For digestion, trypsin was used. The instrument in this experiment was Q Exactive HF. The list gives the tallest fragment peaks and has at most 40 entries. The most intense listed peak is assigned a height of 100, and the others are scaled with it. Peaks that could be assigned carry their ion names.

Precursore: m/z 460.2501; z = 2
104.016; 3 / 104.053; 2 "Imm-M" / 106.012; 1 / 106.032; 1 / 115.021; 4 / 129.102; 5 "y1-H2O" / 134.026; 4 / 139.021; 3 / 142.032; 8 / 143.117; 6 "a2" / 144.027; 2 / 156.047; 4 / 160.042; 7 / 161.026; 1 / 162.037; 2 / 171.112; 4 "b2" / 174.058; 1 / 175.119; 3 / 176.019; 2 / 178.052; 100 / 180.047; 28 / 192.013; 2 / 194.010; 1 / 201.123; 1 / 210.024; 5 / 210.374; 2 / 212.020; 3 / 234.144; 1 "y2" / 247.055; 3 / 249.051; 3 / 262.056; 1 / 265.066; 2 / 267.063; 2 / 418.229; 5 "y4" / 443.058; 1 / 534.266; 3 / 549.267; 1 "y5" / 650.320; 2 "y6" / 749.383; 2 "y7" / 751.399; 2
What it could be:
1. VAVTMPSSK, fairly confident
PTMs: none | Formula: C39H70N10O13S | Calculated mass: 918.4845 Da | Backbone bonds with an ion: 5 of 8 | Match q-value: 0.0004 | Residues the ladder does not order: V1-A2, P6-S7, S8-K9